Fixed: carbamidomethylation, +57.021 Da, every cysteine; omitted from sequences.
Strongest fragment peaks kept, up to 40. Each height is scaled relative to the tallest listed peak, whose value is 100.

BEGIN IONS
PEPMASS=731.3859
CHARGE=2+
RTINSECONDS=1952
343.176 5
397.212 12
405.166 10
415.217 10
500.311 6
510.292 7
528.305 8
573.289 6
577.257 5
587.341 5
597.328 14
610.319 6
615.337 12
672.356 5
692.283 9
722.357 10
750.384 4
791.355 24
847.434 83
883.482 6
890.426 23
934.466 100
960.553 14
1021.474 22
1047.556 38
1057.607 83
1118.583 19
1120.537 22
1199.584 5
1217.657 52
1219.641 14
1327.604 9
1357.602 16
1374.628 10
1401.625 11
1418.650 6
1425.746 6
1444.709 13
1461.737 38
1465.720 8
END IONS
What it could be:
  ELTALSPEEFVAR (99%)
Bonds covered: 6 of 12
Neutral mass: 1460.757 Da
Residues the ladder does not order: E1-L2, E8-R13
Assignments: 397.212 -> b4-H2O, 415.217 -> b4, 500.311 -> a5, 510.292 -> b5-H2O, 528.305 -> b5, 587.341 -> a6, 597.328 -> b6-H2O, 610.319 -> y11^2, 615.337 -> b6, 750.384 -> y6, 847.434 -> y7, 934.466 -> y8, 1047.556 -> y9, 1118.583 -> y10, 1219.641 -> y11

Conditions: The sample is from Phytophthora nicotianae. The sample: material: zoospore flagella membrane fraction; time: zoospore stage; medium: V8 liquid medium, then 2% water agar for 7 days, zoospores released in water; extract: membrane-enriched (Mem-PER), SDS-PAGE gel band in-gel tryptic digest. Proteolytic enzyme: trypsin. Spectra from timsTOF Pro.